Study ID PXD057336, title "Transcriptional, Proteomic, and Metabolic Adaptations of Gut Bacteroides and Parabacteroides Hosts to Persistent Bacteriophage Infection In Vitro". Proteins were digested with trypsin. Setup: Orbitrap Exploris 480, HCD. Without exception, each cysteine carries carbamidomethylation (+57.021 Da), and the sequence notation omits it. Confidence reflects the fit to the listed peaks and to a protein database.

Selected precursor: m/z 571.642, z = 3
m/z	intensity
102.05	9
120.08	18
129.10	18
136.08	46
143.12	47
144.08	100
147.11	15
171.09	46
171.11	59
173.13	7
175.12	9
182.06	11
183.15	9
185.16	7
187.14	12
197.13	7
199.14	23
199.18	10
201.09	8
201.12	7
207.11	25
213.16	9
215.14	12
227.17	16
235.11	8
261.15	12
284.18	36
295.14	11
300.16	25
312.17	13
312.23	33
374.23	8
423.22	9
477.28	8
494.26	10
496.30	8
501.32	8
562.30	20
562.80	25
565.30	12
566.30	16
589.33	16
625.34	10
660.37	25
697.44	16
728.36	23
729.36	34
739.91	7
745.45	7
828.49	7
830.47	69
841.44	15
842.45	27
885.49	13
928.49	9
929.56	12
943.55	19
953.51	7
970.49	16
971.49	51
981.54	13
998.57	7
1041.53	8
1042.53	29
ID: AYYGETVAILEEKVK (90%)
PTMs: none; Chemical formula: C79H125N17O25; Monoisotopic mass: 1711.9033 Da; Share of listed intensity explained: 12%; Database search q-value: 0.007; Measured neutral mass: 1711.904 Da; Order taken from the database: A1-Y2, Y3-V7, A8-I9, L10-V14
Fragment assignments: Y immonium 136.08, a_2 207.11, y_1-H2O 129.10, y_1 147.11, y_8 929.56, E immonium 102.05, b_2 235.11, y_6 745.45, y_13++ 739.91
Further peaks fit a co-eluting peptide: VAELYAAFEK, charge 2, m/z 570.80; its peaks: b_2 171.11, b_3 300.16, y_3 423.22, y_4 494.26, y_5 565.30, y_6 728.36, y_7 841.44, y_8 970.49, y_9 1041.53